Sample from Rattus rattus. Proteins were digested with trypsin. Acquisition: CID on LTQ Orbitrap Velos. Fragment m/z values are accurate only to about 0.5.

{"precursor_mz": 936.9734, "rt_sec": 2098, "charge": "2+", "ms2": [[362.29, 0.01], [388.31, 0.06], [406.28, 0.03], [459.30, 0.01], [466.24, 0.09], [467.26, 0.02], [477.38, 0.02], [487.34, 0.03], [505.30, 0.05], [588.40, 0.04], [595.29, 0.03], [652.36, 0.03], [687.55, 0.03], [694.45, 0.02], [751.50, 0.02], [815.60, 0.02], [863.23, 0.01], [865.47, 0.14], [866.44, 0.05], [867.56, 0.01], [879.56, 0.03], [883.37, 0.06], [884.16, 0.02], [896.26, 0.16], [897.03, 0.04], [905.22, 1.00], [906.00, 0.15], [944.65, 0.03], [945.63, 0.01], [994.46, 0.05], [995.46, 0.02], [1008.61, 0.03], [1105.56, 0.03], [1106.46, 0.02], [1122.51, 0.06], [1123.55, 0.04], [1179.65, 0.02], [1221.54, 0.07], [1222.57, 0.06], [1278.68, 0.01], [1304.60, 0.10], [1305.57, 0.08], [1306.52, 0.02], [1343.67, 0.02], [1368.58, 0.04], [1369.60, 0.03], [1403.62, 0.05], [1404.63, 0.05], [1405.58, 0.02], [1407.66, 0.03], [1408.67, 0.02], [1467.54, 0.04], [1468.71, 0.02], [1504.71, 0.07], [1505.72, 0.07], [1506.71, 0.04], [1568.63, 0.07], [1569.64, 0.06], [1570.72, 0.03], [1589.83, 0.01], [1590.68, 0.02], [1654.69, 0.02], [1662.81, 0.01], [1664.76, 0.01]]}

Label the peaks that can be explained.
mz,ion
466.24,y4
595.29,y5
865.47,y8
994.46,y9
1122.51,y10
1221.54,y11
1368.58,y12
1467.54,y13
406.28,b1
505.30,b2
652.36,b3
751.50,b4
879.56,b5
1008.61,b6
1179.65,b8
1278.68,b9
1407.66,b10
1105.56,y10-17
487.34,b2-18
467.26,y4 isotope
866.44,y8 isotope
995.46,y9 isotope
1106.46,y10-17 isotope
1123.55,y10 isotope
1222.57,y11 isotope
1369.60,y12 isotope
1408.67,b10 isotope
1468.71,y13 isotope

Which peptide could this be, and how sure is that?
[iTRAQ8plex]-TVM[Oxidation]VQEGNVEGAYR (confidence 99%)

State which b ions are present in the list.
b1, b2, b3, b4, b5, b6, b8, b9 and b10.

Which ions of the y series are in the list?
y4, y5, y8, y9, y10, y11, y12 and y13.

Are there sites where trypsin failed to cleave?
There are none.

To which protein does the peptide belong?
Mitochondrial ribosomal protein S21 (Predicted), isoform CRA_a (Mrps21, F7FNX8, Rattus norvegicus), residues 11 to 24.